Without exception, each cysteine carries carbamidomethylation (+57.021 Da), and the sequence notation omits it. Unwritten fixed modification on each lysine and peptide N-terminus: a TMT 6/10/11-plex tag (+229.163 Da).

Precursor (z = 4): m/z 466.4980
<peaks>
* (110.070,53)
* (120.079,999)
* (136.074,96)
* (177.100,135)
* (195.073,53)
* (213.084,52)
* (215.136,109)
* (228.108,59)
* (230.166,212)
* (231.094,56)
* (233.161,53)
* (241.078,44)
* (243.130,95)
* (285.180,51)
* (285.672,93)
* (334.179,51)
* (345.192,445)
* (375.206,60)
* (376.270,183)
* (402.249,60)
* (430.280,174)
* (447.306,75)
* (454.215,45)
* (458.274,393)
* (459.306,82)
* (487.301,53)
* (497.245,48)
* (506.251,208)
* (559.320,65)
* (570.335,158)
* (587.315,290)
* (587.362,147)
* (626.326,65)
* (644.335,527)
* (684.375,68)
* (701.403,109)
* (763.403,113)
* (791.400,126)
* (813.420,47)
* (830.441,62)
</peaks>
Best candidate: DIEGFLEENQT(-h2o)K (probable)
Modifications: dehydration on T11
Cleavages seen: 10 of 11
Species: Mus musculus
Neutral mass: 1861.963 Da
Residues whose order the peaks leave open: L6-E7
Matched peaks: 120.079 [imm(F)], 215.136 [int(IE-CO)], 230.166 [intact tag], 243.130 [int(IE)], 285.180 [y3-H2O²⁺], 285.672 [y3-NH3²⁺], 345.192 [b1], 376.270 [y1], 430.280 [a2], 458.274 [b2], 459.306 [y2], 559.320 [a3], 570.335 [y3-NH3], 587.315 [b3], 587.362 [y3], 626.326 [b4-H2O], 644.335 [b4], 684.375 [y4-NH3], 701.403 [y4], 763.403 [a5], 791.400 [b5], 813.420 [y5-NH3], 830.441 [y5]

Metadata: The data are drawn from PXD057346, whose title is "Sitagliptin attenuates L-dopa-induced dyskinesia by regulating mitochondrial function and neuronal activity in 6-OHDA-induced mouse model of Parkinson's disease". Derived from Mus musculus. Digestion protease: trypsin. Measured on Orbitrap Exploris 240 (HCD).